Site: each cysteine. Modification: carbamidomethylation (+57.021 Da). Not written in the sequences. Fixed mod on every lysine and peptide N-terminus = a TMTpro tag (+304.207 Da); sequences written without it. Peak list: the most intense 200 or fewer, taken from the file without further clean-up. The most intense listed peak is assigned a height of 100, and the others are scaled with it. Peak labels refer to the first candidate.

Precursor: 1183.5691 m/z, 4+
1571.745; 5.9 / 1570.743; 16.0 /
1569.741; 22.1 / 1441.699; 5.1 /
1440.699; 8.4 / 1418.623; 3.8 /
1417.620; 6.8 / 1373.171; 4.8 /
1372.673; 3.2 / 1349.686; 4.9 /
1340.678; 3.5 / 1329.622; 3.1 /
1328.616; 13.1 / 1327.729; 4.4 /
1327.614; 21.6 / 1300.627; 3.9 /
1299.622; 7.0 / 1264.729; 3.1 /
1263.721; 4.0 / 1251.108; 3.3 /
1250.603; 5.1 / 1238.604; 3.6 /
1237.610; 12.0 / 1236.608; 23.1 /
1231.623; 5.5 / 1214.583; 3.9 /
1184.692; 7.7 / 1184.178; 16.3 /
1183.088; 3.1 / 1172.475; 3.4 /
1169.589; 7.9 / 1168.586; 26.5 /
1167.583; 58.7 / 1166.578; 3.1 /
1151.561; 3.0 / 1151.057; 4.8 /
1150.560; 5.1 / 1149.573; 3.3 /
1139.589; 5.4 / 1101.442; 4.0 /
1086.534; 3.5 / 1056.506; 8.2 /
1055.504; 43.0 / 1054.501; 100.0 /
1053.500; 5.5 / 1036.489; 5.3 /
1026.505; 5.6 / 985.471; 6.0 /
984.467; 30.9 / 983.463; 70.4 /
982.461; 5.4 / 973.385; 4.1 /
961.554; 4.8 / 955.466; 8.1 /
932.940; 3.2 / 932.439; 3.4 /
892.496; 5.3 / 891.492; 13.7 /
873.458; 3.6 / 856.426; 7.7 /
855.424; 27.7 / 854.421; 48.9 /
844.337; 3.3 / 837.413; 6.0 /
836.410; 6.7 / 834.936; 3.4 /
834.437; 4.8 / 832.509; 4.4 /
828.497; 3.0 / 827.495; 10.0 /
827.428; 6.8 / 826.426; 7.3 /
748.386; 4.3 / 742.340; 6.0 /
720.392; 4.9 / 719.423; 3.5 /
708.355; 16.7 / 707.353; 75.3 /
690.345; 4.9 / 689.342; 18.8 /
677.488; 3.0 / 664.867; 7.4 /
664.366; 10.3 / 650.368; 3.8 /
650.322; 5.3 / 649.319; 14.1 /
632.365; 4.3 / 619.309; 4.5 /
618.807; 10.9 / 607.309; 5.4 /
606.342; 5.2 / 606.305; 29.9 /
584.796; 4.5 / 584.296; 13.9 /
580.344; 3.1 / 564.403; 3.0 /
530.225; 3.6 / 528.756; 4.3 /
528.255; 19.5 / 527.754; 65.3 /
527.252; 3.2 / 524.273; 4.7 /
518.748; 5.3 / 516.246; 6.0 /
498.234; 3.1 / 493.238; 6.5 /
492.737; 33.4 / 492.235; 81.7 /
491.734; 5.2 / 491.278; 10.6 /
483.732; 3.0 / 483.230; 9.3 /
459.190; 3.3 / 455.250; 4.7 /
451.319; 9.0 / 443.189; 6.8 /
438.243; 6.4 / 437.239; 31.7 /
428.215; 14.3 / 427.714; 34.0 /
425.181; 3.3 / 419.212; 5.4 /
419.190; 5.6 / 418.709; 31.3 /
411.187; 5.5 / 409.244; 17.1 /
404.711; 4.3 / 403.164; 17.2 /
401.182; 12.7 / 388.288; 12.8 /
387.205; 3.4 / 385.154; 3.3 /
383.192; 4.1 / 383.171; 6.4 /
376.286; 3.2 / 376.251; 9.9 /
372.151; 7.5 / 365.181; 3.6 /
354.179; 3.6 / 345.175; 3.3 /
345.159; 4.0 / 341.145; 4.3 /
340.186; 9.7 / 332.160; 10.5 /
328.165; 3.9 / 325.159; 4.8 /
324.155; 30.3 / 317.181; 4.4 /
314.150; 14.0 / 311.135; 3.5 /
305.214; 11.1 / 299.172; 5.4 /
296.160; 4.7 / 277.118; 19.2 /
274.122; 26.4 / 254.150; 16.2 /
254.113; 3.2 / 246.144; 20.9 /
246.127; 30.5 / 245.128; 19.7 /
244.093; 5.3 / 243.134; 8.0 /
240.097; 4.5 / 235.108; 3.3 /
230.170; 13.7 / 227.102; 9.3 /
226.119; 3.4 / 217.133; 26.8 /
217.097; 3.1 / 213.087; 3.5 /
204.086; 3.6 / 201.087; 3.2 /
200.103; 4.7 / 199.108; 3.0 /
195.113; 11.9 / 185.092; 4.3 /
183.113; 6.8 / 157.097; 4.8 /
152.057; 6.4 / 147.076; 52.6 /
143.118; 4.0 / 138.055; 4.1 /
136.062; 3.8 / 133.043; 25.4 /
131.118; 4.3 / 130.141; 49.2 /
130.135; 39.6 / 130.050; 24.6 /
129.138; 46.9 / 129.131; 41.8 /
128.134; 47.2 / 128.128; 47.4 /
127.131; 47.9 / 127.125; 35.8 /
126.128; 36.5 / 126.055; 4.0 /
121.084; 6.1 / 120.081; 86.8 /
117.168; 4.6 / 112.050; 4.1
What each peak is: 147.076 (y1 +Q) | 246.144 (y2 +V) | 317.181 (y3 +A) | 1417.620 (y14) | 1372.673 (y23 2+) | 376.251 (b1 +A) | 491.278 (b2 +D) | 606.305 (b3 +D) | 707.353 (b4 +T) | 854.421 (b5 +F) | 983.463 (b6 +E) | 1054.501 (b7 +A) | 1167.583 (b8 +L) | 1327.614 (b9 +C) | 1440.699 (b10 +I) | 1569.741 (b11 +E) | 299.172 (y3-H2O) | 742.340 (y7-NH3) | 1340.678 (y23-CH4SO 2+) | 689.342 (b4-H2O) | 836.410 (b5-H2O) | 1036.489 (b7-H2O) | 1149.573 (b8-H2O) | 826.426 (a5) | 955.466 (a6) | 1026.505 (a7) | 1139.589 (a8) | 1299.622 (a9) | 157.097 (internal SP-CO) | 185.092 (internal SP) | 195.113 (internal PP) | 199.108 (internal EP-CO) | 200.103 (internal QA) | 201.087 (internal EA) | 213.087 (internal PD) | 217.097 (internal FS-H2O) | 217.133 (internal PF-CO) | 226.119 (internal PQ) | 227.102 (internal EP) | 235.108 (internal FS) | 243.134 (internal IE) | 244.093 (internal QD) | 245.128 (internal PF) | 246.127 (internal LC-CO) | 274.122 (internal LC) | 277.118 (internal FE) | 314.150 (internal PFS-H2O) | 324.155 (internal PPE) | 332.160 (internal PFS) | 340.186 (internal IEP) | 341.145 (internal PQD) | 345.159 (internal ALC) | 372.151 (internal NEQ) | 385.154 (internal CIE-H2O) | 387.205 (internal LCI) | 403.164 (internal CIE) | 411.187 (internal SPPE) | 419.190 (internal PFSS) | 428.215 (internal EQAV) | 437.239 (internal PPEL) | 443.189 (internal ANEQ) | 459.190 (internal PDVM[Oxidation]) | 516.246 (internal LCIE) | 580.344 (internal M[Oxidation]K) | 649.319 (internal PPELPD) | 891.492 (internal PDVM[Oxidation]K) | 120.081 (imm F) | 133.043 (imm C(cam)) | 305.214 (whole tag) | 126.128 (reporter) | 127.125 (reporter) | 127.131 (reporter) | 128.128 (reporter) | 128.134 (reporter) | 129.131 (reporter) | 129.138 (reporter) | 130.135 (reporter) | 130.141 (reporter) | 121.084 (imm F M+1) | 325.159 (internal PPE M+1) | 438.243 (internal PPEL M+1) | 607.309 (b3 M+1) | 650.322 (internal PPELPD M+1) | 690.345 (b4-H2O M+1) | 708.355 (b4 M+1) | 827.428 (a5 M+1) | 837.413 (b5-H2O M+1) | 855.424 (b5 M+1) | 856.426 (b5 M+2) | 892.496 (internal PDVM[Oxidation]K M+1) | 984.467 (b6 M+1) | 985.471 (b6 M+2) | 1055.504 (b7 M+1) | 1056.506 (b7 M+2) | 1168.586 (b8 M+1) | 1169.589 (b8 M+2) | 1300.627 (a9 M+1) | 1328.616 (b9 M+1) | 1329.622 (b9 M+2) | 1373.171 (y23 2+ M+1) | 1418.623 (y14 M+1) | 1441.699 (b10 M+1) | 1570.743 (b11 M+1) | 1571.745 (b11 M+2)
Assignment: ADDTFEALCIEPFSSPPELPDVM[Oxidation]KPQDSGSSANEQAVQ
Estimated probability: 0.90
Modifications: oxidation on M23; Bonds covered: 16 of 37; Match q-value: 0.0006; Source protein: Elongin-B (ELOB, Q15370); Location: 81-118

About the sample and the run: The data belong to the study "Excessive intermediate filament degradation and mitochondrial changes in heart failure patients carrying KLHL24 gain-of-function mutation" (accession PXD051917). organism=Homo sapiens. The proteins underwent trypsin digestion. Mass spectrometer Orbitrap Exploris 480, fragmentation HCD.